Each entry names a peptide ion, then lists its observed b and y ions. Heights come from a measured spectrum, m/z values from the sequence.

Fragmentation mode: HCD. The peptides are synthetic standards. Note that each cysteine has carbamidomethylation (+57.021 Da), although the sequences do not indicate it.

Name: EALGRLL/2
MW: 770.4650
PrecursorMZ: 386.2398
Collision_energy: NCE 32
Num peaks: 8
132.102 3 y1
201.087 4 b2
245.186 3 y2
286.200 4 y5++
401.287 4 y3
458.309 100 y4
571.393 42 y5
642.430 7 y6

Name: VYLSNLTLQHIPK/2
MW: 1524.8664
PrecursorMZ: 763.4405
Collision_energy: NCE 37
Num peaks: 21
147.113 15 y1
244.166 90 y2
263.139 100 b2
357.250 10 y3
376.223 9 b3
418.753 1 y7++
463.255 3 b4
475.295 2 y8++
494.309 10 y4
575.833 5 y10++
577.298 2 b5
622.367 6 y5
632.375 2 y11++
735.451 9 y6
791.430 2 b7
836.499 16 y7
949.583 6 y8
1063.626 4 y9
1150.658 16 y10
1169.631 3 b10
1263.742 7 y11

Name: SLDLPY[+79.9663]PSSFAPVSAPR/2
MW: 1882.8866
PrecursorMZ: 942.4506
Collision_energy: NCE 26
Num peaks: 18
201.123 2 b2
272.172 2 y2
316.150 11 b3
343.209 1 y3
429.234 2 b4
430.241 2 y4
626.362 8 y6
697.399 3 y7
728.337 100 y13++
769.317 4 b6
784.879 16 y14++
842.393 1 y15++
844.468 1 y8
931.500 1 y9
1115.584 23 y11
1258.539 1 b11
1358.614 2 y12
1455.667 15 y13

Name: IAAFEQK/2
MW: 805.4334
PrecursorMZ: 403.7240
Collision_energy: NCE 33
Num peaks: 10
147.113 29 y1
185.128 74 b2
256.166 8 b3
275.171 61 y2
276.145 1 y4++
403.234 2 b4
404.214 32 y3
551.282 53 y4
622.320 100 y5
693.357 94 y6

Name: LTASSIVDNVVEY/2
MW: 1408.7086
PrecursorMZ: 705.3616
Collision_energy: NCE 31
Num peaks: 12
182.081 100 y1
215.139 16 b2
311.124 25 y2
373.208 6 b4
410.192 12 y3
460.240 10 b5
573.324 16 b6
672.393 8 b7
787.420 12 b8
901.463 27 b9
1000.531 37 b10
1099.599 4 b11

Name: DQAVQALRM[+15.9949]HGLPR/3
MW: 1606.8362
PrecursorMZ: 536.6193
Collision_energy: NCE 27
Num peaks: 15
244.093 39 b2
272.172 1 y2
290.172 1 y5++
315.130 26 b3
414.198 5 b4
441.740 6 y7++
442.277 4 y4
498.282 12 y8++
533.801 18 y9++
579.336 1 y5
597.830 57 y10++
613.294 1 b6
647.364 46 y11++
682.883 100 y12++
726.372 2 y6

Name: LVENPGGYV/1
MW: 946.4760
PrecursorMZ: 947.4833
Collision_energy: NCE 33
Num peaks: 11
213.160 14 b2
281.150 7 y2
338.171 3 y3
342.202 6 b3
395.193 4 y4
456.245 5 b4
492.245 100 y5
553.298 2 b5
606.288 4 y6
610.320 1 b6
830.404 2 b8

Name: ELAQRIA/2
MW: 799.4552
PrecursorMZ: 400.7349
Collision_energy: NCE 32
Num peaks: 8
203.139 2 y2
243.134 4 b2
279.672 3 y5++
356.211 13 b6++
359.240 22 y3
487.299 40 y4
558.336 100 y5
671.420 5 y6

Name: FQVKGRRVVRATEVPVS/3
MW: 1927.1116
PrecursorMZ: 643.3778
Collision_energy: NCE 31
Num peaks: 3
302.171 100 y3
764.447 67 b13++
813.981 100 b14++

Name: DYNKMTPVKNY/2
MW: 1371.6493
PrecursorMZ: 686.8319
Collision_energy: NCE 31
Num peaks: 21
182.081 17 y1
279.098 100 b2
296.124 85 y2
393.140 23 b3
424.219 81 y3
475.226 6 b8++
521.235 27 b4
523.287 8 y4
539.273 20 b9++
547.787 23 y9++
596.295 52 b10++
620.340 93 y5
629.318 22 y10++
652.276 40 b5
721.388 42 y6
753.324 98 b6
852.428 35 y7
949.445 64 b8
980.523 26 y8
1077.540 40 b9
1094.566 17 y9

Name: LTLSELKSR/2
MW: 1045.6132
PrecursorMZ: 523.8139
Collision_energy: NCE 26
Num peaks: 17
175.119 4 y1
215.139 45 b2
262.151 12 y2
316.690 2 y5++
328.223 1 b3
360.206 14 y6++
390.246 15 y3
415.255 5 b4
416.748 100 y7++
467.272 77 y8++
503.330 24 y4
544.298 5 b5
632.373 25 y5
657.382 2 b6
719.405 93 y6
832.489 90 y7
933.536 16 y8

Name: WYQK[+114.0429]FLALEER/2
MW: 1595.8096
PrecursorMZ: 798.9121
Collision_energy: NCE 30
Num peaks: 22
175.119 12 y1
304.162 25 y2
350.150 20 b2
433.204 26 y3
434.211 2 b5++
478.208 14 b3
546.288 31 y4
560.311 5 y8++
617.325 65 y5
624.341 20 y9++
705.872 22 y10++
720.346 10 b4
730.409 58 y6
867.415 6 b5
877.478 100 y7
980.499 7 b6
1051.536 4 b7
1119.616 56 y8
1164.620 3 b8
1247.674 45 y9
1293.663 1 b9
1410.738 9 y10

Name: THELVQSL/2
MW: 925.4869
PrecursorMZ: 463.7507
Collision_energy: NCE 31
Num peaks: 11
110.071 4 imm(H)
132.102 49 y1
219.134 67 y2
239.114 45 b2
290.658 2 b5++
347.193 2 y3
368.156 74 b3
481.241 100 b4
580.309 69 b5
708.367 17 b6
795.400 6 b7

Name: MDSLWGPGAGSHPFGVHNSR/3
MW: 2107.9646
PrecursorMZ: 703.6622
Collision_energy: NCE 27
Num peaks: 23
175.119 2 y1
247.075 10 b2
334.107 17 b3
376.194 2 y3
447.191 4 b4
457.236 1 y8++
513.253 3 y4
525.765 1 y9++
597.792 9 y11++
633.270 5 b5
661.821 5 y13++
669.343 2 y6
690.292 3 b6
710.347 43 y14++
738.858 100 y15++
816.411 2 y7
831.898 70 y16++
888.440 5 y17++
913.464 26 y8
931.956 9 y18++
989.469 7 y19++
1050.523 4 y9
1194.576 5 y11